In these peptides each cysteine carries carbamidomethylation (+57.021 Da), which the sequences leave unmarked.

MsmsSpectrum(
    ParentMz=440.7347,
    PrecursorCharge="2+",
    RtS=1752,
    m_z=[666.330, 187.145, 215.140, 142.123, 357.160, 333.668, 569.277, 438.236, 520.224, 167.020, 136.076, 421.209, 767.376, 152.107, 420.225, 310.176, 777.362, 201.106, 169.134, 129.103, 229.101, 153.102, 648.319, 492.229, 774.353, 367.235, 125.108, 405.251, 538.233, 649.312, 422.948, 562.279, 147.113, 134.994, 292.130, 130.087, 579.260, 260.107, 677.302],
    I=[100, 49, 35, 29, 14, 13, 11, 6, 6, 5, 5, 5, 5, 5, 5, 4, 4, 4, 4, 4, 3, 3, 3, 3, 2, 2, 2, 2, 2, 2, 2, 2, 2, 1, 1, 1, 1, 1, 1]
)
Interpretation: ITPMQYK
Posterior probability: 0.99
Elemental formula: C40H65N9O11S | Calculated mass: 879.4524 Da | Precursor mass error: +2.7 ppm | Explained intensity: 79% | From protein: Splicing factor U2AF 65 kDa subunit (U2AF2, P26368) | Position in protein: 102-108
Fragment annotation:
147.113,y1+
310.176,y2+
438.236,y3+
569.277,y4+
666.330,y5+
333.668,y5++
767.376,y6+
215.140,b2+
129.103,y1-H2O+
130.087,y1-NH3+
420.225,y3-H2O+
421.209,y3-NH3+
187.145,a2+
201.106,internal PM-CO
229.101,internal PM
260.107,internal MQ
292.130,internal QY
357.160,internal PMQ
520.224,internal PMQY
136.076,imm Y

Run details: Organism of origin: Homo sapiens. Precursors were fragmented using HCD.